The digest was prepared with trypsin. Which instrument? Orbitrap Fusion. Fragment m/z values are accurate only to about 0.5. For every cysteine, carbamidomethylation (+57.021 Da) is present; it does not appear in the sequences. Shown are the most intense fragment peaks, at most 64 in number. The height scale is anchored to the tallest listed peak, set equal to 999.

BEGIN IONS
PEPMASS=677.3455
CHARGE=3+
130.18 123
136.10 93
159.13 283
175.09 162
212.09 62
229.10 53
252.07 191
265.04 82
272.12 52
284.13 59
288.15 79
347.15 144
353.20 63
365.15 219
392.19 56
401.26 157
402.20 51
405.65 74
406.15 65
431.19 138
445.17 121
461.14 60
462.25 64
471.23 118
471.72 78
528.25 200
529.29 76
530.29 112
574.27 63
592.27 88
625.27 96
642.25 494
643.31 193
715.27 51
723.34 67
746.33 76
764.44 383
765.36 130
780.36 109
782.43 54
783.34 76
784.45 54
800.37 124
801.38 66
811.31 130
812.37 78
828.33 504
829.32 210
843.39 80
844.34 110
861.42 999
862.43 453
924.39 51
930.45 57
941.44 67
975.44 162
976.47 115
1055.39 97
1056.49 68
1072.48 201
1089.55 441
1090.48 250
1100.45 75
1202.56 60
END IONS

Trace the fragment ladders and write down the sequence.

The precursor ion (m/z 677.3455, charge 3+) has a neutral mass of 2029.015 Da.

y series from the C-terminal end, starting value H2O + H+ (19.018):
y1 175.09: +156.07 = R
y2 288.15: +113.06 = L/I
y3 401.26: +113.11 = L/I
y4 530.29: +129.03 = E
y6 764.44: +234.15 = maybe A + Y, or F + S, or H + P, or M(+15.99) + S; order not shown
y7 861.42: +96.98 = P
y8 975.44: +114.02 = N
y9 1089.55: +114.11 = N
y10 1202.56: +113.01 = L/I
From: last y ion; to: whole peptide (MH+); difference: 827.46 = an unread stretch

Stepping through the b ions from the N-terminus, beginning from a proton (1.007):
b2 252.07: +251.06 = maybe H + N; order not shown
b3 365.15: +113.08 = L/I
b5 642.25: +277.10 = maybe N + Y; order not shown
b6 828.33: +186.08 = W
b7 941.44: +113.11 = L/I
b8 1055.39: +113.95 = N

Reading, N- to C-terminus: <gap 251.06>L<gap 277.10>WLNNP<gap 234.15>ELLR (unresolved stretches are given as masses). Mass does not tell L from I, so L stands for either.

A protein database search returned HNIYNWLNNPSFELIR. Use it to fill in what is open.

- HN: calculated 251.102, observed 251.06
- YN: calculated 277.106, observed 277.10
- SF: calculated 234.100, observed 234.15
Its calculated mass is 2029.017 Da, and the precursor gives 2029.015.

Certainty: 0.99
Fragment assignments: 136.10 = immonium Y, 159.13 = immonium W, 175.09 = y1, 252.07 = b2, 288.15 = y2, 347.15 = b3-H2O, 365.15 = b3, 401.26 = y3, 402.20 = y3 isotope, 431.19 = y7(2+), 471.23 = b7(2+), 528.25 = b4 or b8(2+), 530.29 = y4, 642.25 = b5, 643.31 = b5 isotope, 746.33 = y6-H2O, 764.44 = y6, 765.36 = y6 isotope, 800.37 = a6, 811.31 = b6-NH3, 812.37 = b6-NH3 isotope, 828.33 = b6, 829.32 = b6 isotope, 843.39 = y7-H2O, 844.34 = y7-NH3, 861.42 = y7, 862.43 = y7 isotope, 924.39 = b7-NH3, 941.44 = b7, 975.44 = y8, 976.47 = y8 isotope, 1055.39 = b8, 1056.49 = b8 isotope, 1072.48 = y9-NH3, 1089.55 = y9, 1090.48 = y9 isotope, 1202.56 = y10